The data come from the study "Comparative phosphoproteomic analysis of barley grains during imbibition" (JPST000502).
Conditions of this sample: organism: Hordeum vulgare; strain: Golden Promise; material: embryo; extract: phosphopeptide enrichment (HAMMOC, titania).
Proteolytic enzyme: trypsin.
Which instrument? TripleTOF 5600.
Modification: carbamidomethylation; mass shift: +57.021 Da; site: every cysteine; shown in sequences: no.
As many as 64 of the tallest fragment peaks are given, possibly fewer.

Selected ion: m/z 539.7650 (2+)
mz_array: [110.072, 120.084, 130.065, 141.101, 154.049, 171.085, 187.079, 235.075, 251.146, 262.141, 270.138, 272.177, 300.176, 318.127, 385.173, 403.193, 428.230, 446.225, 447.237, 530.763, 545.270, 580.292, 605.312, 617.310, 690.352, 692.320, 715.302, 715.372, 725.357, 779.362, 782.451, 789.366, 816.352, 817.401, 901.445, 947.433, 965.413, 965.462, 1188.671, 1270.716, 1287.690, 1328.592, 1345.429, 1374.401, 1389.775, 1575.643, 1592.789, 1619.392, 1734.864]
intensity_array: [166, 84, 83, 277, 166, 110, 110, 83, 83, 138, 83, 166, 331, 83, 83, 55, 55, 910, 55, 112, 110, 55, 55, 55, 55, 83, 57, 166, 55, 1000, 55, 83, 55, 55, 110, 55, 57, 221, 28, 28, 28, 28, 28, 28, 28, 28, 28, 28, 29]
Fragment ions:
| m/z | ion |
|---|---|
| 779.36 | y7 |
| 446.23 | y4 |
| 300.18 | b2 |
| 272.18 | a2 |
| 262.14 | y2 |
| 530.76 | prec-H2O^2 |
| 901.45 | y8-CH4SO |
| 235.08 | internal SM[Oxidation] |
| 692.32 | y6 |
| 817.40 | b7 |
| 947.43 | y8-H2O |
Proposed peptide: LWSM[Oxidation]VPSDK
Estimated confidence: fairly confident
Modifications: oxidation on M4
Chemical formula: C48H75N11O15S
Precursor mass error: -1.0 ppm
Explained intensity: 51%
Precursor neutral mass: 1077.515 Da
Order taken from the database: L1-W2, M4-V5, P6-S7, D8-K9